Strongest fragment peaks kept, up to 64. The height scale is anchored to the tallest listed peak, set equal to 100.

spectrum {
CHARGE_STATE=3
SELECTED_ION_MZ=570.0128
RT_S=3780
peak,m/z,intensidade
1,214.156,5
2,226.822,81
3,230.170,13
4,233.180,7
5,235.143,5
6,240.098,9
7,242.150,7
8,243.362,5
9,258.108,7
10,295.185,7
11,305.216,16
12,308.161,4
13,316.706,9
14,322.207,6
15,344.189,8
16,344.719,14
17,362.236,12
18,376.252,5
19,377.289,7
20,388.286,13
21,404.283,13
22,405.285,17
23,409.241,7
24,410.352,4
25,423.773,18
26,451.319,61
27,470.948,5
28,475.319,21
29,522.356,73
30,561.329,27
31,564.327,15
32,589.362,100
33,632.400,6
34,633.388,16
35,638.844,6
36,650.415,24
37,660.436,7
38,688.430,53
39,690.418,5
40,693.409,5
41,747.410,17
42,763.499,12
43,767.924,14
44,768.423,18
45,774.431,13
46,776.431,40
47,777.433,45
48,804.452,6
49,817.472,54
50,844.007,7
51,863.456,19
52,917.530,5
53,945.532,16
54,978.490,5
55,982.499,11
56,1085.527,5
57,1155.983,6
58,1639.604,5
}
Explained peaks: y1 = 451.319, y2 = 522.356, y3 = 650.415, y4 = 763.499, b1 = 362.236, b2 = 475.319, b3 = 589.362, b4 = 688.430, b5 = 817.472, b6 = 945.532, y3-H2O = 632.400, y3-NH3 = 633.388, a4 = 660.436, a6 = 917.530, internal-QL-CO = 214.156, internal-EQ-H2O = 240.098, internal-QL = 242.150, internal-EQ = 258.108, whole tag = 305.216
Putative peptide: [TMTpro]-GLNVEQLQAK[TMTpro] 99%
Modifications: a TMTpro tag on the N-terminus and a TMTpro tag on K10
Formula: C63[13C]14H132N16[15N]4O22
Calculated mass: 1707.0176 Da
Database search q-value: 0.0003
Protein match: Heme chaperone HemW (hemN, Q6MGQ4)
Position in protein: 328-337
Taxon: Bdellovibrio bacteriovorus

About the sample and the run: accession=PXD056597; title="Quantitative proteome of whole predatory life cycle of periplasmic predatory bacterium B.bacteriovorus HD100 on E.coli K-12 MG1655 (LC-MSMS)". Organism of origin: Bdellovibrio bacteriovorus HD100. Sample conditions: strain: HD100 and K-12 MG1655; material: cell pellet; genotype: wild type; medium: Ca/HEPES buffer. Protein cleavage by trypsin. The experiment used Orbitrap Fusion Lumos as its mass spectrometer.